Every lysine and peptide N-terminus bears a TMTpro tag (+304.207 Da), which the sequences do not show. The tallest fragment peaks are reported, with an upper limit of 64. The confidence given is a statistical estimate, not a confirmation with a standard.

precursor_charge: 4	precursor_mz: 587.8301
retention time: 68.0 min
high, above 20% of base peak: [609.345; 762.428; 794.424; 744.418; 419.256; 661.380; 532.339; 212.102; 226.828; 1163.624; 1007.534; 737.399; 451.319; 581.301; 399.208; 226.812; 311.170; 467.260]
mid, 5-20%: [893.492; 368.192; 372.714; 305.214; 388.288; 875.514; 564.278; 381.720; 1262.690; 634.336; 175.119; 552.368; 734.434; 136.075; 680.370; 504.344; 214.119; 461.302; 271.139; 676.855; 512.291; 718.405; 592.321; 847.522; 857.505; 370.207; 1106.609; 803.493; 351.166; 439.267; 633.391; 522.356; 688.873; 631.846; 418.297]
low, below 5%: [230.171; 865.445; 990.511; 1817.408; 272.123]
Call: NLETIPNVGVNVGQPISHR
How sure: firm, 99%
PTMs: only the fixed ones; Elemental formula: C96[13C]7H171N29[15N]2O31; Calculated monoisotopic mass: 2347.2933 Da; Cleavages seen: 17 of 18; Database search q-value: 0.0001; From protein: Cation efflux system protein, AcrB/AcrD/AcrF family protein (Bd2226, Q6ML00); Location: 611-629; Species: Bdellovibrio bacteriovorus; Neutral mass: 2347.291 Da
Labelled peaks:
| m/z | ion |
|---|---|
| 175.119 | y1 |
| 399.208 | y3 |
| 512.291 | y4 |
| 609.345 | y5 |
| 737.399 | y6 |
| 794.424 | y7 |
| 893.492 | y8 |
| 1007.534 | y9 |
| 1106.609 | y10 |
| 1163.624 | y11 |
| 1262.690 | y12 |
| 631.846 | y12^2 |
| 688.873 | y13^2 |
| 419.256 | b1 |
| 532.339 | b2 |
| 661.380 | b3 |
| 762.428 | b4 |
| 875.514 | b5 |
| 592.321 | y5-17 |
| 990.511 | y9-17 |
| 744.418 | b4-18 |
| 857.505 | b5-18 |
| 504.344 | a2 |
| 633.391 | a3 |
| 734.434 | a4 |
| 847.522 | a5 |
| 212.102 | internal-PN |
| 214.119 | internal-NV |
| 271.139 | internal-NVG |
| 311.170 | internal-PNV |
| 368.192 | internal-PNVG |
| 370.207 | internal-NVGV |
| 467.260 | internal-PNVGV |
| 581.301 | internal-PNVGVN |
| 305.214 | tag ion |

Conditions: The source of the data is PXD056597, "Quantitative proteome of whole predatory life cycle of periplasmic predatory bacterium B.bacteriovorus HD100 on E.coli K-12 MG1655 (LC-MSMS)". The sample derives from Bdellovibrio bacteriovorus HD100. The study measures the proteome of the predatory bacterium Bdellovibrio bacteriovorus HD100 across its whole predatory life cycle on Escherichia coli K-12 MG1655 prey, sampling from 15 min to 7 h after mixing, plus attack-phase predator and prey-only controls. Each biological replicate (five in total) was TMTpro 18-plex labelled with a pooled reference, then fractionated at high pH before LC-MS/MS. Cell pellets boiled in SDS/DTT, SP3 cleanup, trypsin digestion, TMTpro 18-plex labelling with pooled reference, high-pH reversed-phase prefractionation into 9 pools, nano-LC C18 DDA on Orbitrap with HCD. The proteins underwent trypsin digestion. The data come from Orbitrap Fusion Lumos.